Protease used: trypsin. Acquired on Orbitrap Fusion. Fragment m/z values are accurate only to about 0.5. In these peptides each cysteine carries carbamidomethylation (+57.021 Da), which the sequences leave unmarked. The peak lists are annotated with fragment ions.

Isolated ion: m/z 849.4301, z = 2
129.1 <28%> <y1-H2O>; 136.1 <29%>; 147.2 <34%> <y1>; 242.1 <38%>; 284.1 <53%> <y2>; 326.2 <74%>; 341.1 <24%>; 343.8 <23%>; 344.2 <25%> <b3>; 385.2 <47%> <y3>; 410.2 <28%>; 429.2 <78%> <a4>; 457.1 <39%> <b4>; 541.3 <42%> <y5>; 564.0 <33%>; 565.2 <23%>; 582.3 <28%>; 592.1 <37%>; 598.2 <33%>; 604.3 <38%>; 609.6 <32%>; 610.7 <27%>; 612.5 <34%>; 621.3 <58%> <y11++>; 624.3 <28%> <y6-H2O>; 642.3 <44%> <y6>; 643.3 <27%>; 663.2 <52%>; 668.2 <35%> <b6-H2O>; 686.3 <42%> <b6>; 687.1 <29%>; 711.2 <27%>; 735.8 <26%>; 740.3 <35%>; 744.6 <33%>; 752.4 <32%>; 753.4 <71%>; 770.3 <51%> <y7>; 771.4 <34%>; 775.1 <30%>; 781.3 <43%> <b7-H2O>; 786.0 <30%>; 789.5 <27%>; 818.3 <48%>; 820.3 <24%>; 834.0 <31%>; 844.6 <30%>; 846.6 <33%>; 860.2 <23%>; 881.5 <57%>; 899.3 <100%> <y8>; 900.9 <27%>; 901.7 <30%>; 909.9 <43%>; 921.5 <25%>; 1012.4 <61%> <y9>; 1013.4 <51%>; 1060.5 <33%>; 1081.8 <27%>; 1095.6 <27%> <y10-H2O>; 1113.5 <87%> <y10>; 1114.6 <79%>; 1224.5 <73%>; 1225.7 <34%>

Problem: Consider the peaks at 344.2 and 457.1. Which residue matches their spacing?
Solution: Peak-to-peak difference 112.9; matches leucine or isoleucine (L/I), residue mass 113.1.

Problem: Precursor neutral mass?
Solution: Computed: 1696.846 Da. Method: (m/z − 1.00728) × 2.

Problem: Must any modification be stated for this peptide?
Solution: Yes. To report: cyclisation to pyroglutamate on the N-terminus.

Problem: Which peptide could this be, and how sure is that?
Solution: [Gln->pyro-Glu]-QTMIQTLEQTGVTHK
Confidence: 0.99

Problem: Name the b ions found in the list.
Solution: b3, b4 and b6.

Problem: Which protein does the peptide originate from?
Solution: Carboxymethylenebutenolidase (Tery_0392, Q119G4), residues 192 to 206.

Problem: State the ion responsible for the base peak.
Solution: m/z 899.3: y8, the last 8 residues (EQTGVTHK), charge 1+.